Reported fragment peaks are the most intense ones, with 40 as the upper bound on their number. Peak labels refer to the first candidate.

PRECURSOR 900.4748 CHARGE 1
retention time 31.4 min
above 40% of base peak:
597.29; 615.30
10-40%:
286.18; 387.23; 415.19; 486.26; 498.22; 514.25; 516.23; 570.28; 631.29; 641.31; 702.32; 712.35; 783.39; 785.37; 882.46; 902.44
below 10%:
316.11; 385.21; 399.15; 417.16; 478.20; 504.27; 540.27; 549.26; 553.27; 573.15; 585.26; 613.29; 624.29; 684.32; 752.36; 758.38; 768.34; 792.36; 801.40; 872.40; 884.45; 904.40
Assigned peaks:
m/z 286.18: y3 +PAV
m/z 387.23: y4 +T
m/z 631.29: y6 +DE
m/z 702.32: y7 +A
m/z 801.40: y8 +V
m/z 385.21: b4
m/z 514.25: b5 +E
m/z 615.30: b6 +T
m/z 712.35: b7 +P
m/z 783.39: b8 +A
m/z 613.29: y6-H2O
m/z 684.32: y7-H2O
m/z 597.29: b6-H2O
m/z 486.26: a5
m/z 882.46: precursor-H2O
m/z 316.11: internal ADE
m/z 415.19: internal VADE
m/z 417.16: internal ADET
Candidate: VVADETPAV [confident]
PTMs: none | Chemical formula: C39H65N9O15 | Theoretical neutral mass: 899.4600 Da | Precursor error: +8.3 ppm | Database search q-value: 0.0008 | Protein: ATP-binding cassette sub-family F member 1 (ABCF1, Q8NE71) | Residues: 369-377 | Residues the ladder does not order: none

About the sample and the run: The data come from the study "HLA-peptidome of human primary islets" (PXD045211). Sample origin: Homo sapiens. Sample details: material: pancreatic islets; clinical group: non-diabetic donor; treatment: none (untreated); extract: HLA class I-bound peptides (W6/32 immunoprecipitation). A protease was not used on the sample before the peptides were measured. The instrument in this experiment was timsTOF SCP.